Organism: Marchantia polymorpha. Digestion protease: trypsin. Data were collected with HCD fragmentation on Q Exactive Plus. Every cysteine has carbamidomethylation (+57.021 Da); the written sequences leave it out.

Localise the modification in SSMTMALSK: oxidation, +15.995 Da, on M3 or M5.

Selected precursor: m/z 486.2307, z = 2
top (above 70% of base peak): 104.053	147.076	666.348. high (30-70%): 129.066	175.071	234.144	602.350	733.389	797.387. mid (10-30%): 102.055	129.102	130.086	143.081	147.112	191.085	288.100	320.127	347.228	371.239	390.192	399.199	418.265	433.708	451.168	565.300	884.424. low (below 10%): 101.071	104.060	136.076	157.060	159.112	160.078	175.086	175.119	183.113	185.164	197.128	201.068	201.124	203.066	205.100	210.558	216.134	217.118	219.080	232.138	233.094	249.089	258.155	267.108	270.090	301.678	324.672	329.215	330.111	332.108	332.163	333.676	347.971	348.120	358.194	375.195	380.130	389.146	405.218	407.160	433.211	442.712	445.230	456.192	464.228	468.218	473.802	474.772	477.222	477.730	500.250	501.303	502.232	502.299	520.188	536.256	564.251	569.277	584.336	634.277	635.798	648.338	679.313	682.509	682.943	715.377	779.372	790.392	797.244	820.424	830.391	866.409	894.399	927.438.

Judged by y(6)++ at 333.676, y(5) at 565.300 and y(6) at 666.348, the fit is to M5 and not to M3. The modification sits at M5, so the peptide is SSMTM[+15.9949]ALSK.

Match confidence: 99%
Identified fragments: 147.112: y(1), 234.144: y(2), 347.228: y(3), 418.265: y(4), 565.300: y(5), 666.348: y(6), 333.676: y(6)++, 797.387: y(7), 399.199: y(7)++, 884.424: y(8), 442.712: y(8)++, 175.071: b(2), 407.160: b(4), 129.102: y(1)-H2O, 130.086: y(1)-NH3, 216.134: y(2)-H2O, 217.118: y(2)-NH3, 329.215: y(3)-H2O, 201.124: y(4)-NH3++, 501.303: y(5)-CH4SO, 602.350: y(6)-CH4SO, 648.338: y(6)-H2O, 301.678: y(6)-CH4SO++, 324.672: y(6)-H2O++, 733.389: y(7)-CH4SO, 779.372: y(7)-H2O, 390.192: y(7)-H2O++, 820.424: y(8)-CH4SO, 866.409: y(8)-H2O, 433.708: y(8)-H2O++, 157.060: b(2)-H2O, 288.100: b(3)-H2O, 389.146: b(4)-H2O, 147.076: a(2), 477.222: p-H2O++, 191.085: internal SM-CO, 201.068: internal SM-H2O, 205.100: internal MT-CO, 219.080: internal SM, 233.094: internal MT, 249.089: internal TM[+15.9949], 320.127: internal SMT, 332.163: internal M[+15.9949]AL, 380.130: internal MTM[+15.9949], 433.211: internal TM[+15.9949]AL, 451.168: internal MTM[+15.9949]A, 104.053: immonium M